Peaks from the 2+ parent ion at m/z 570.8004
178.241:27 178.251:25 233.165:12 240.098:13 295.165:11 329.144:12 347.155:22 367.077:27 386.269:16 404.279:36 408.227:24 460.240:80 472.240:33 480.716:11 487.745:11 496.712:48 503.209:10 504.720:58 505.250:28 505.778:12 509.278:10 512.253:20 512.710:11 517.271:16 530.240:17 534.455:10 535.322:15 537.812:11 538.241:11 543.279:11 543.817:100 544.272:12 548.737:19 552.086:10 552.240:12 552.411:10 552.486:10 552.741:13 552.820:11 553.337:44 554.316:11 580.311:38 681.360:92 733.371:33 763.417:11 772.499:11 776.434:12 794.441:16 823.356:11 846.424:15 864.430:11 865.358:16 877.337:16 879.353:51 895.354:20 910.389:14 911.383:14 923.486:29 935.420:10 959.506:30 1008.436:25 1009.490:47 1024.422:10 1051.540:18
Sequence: FLFTATLEQA
How sure: high
Other contenders: none in contention
Precursor mass error: -0.0 ppm
Intensity explained: 30%
Bond coverage: 7 of 9
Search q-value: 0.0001
Species: Homo sapiens
Neutral mass: 1139.586 Da
Residues whose order the peaks leave open: F1-F3
Peaks accounted for:
  233.17 a2
  329.14 y3-H2O
  347.16 y3
  408.23 b3
  460.24 y4
  472.24 internal TLEQ
  509.28 b4
  543.28 y5-H2O
  580.31 b5
  681.36 b6
  733.37 y7
  776.43 b7-H2O
  794.44 b7
  923.49 b8
  1051.54 b9

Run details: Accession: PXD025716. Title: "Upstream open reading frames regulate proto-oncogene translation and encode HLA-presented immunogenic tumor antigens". Species: Homo sapiens. Recorded for this sample: material: CD34-enriched hematopoietic progenitor cells from mobilized blood; clinical group: benign (no hematological malignancy); extract: HLA class I peptides (W6/32 immunoaffinity); method: nano-LC-MS/MS, Orbitrap Fusion Lumos, CID, positive. Which protease was used? None; the peptides were measured undigested. Ion dissociation was performed by CID.